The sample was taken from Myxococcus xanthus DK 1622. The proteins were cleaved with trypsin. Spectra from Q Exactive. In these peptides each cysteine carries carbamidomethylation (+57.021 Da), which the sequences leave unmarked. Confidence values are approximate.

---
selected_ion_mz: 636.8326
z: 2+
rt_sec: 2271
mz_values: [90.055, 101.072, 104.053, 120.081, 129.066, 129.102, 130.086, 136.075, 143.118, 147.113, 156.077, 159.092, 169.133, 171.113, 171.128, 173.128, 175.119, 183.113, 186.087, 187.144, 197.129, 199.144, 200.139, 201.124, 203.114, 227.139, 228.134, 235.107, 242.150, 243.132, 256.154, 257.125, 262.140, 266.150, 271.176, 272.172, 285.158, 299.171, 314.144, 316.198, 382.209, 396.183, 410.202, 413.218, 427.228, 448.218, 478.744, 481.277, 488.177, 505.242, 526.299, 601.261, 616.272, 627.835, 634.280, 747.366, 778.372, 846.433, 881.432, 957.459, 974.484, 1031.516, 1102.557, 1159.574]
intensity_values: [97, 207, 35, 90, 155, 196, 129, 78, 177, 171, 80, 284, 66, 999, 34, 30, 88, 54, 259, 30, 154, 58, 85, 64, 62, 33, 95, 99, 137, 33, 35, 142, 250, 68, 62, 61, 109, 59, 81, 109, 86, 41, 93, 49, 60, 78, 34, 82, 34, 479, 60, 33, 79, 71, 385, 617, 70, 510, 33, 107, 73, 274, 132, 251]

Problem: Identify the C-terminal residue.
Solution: K, lysine.

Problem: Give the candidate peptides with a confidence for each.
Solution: LGAGQVIEGWDK
Reliability: 0.99
Not ruled out: n/a

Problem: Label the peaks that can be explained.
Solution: 101.07: Imm-Q, 129.07: int GA, 129.10: y(1)-H2O, 130.09: y(1)-NH3, 143.12: a(2), 147.11: y(1), 159.09: Imm-W, 171.11: b(2), 186.09: int GQ, 200.14: int QV-CO, 228.13: int QV, 242.15: b(3), 243.13: int IE, 257.13: int AGQ, 262.14: y(2), 271.18: a(4), 285.16: int GQV, 299.17: b(4), 314.14: int GAGQ, 410.20: b(5)-NH3, 427.23: b(5), 448.22: y(3), 478.74: y(8)-H2O++, 488.18: int EGWD, 505.24: y(4), 526.30: b(6), 616.27: y(5)-H2O, 627.84: prec-H2O++, 634.28: y(5), 747.37: y(6), 846.43: y(7), 957.46: y(8)-NH3, 974.48: y(8), 1031.52: y(9), 1102.56: y(10), 1159.57: y(11)

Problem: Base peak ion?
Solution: m/z 171.113 is labelled b(2), which refers to the first 2 residues (LG), charge 1+.